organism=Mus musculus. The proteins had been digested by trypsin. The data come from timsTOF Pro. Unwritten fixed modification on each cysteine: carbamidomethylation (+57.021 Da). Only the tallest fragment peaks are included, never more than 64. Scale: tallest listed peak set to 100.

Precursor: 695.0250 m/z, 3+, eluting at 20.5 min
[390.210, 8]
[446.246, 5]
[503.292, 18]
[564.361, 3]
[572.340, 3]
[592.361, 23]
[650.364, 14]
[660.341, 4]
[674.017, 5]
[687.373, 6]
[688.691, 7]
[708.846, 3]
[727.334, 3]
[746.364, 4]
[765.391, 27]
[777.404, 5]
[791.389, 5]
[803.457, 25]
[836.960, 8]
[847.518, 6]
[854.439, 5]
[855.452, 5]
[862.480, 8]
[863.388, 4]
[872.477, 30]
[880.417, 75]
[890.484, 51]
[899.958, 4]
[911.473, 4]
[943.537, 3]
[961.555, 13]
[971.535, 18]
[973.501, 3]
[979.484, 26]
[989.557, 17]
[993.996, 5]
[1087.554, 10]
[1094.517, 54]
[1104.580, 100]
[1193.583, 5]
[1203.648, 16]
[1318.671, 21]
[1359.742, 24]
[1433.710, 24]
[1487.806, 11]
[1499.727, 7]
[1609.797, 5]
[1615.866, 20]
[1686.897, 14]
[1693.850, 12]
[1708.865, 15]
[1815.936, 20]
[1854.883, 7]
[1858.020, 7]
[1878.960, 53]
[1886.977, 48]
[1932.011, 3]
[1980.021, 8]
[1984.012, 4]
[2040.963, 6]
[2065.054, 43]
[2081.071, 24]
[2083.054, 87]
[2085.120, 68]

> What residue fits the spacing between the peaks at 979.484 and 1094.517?
The spacing comes out at 115.033. That corresponds to aspartate (D), residue mass 115.027.

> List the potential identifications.
#1 PGLRPAPNSVDVDDFINTR, very high, 99%

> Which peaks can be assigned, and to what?
390.210	y3
503.292	y4
650.364	y5
765.391	y6
880.417	y7
979.484	y8
1094.517	y9
1193.583	y10
746.364	y13 2+
592.361	b6
803.457	b8
890.484	b9
989.557	b10
1104.580	b11
1203.648	b12
1318.671	b13
1433.710	b14
1693.850	b16
863.388	y7-NH3
872.477	b9-H2O
971.535	b10-H2O
1087.554	b11-NH3
708.846	b14-NH3 2+
564.361	a6
961.555	a10
2083.054	p

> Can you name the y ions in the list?
y3, y4, y5, y6, y7, y8, y9, y10 and y13.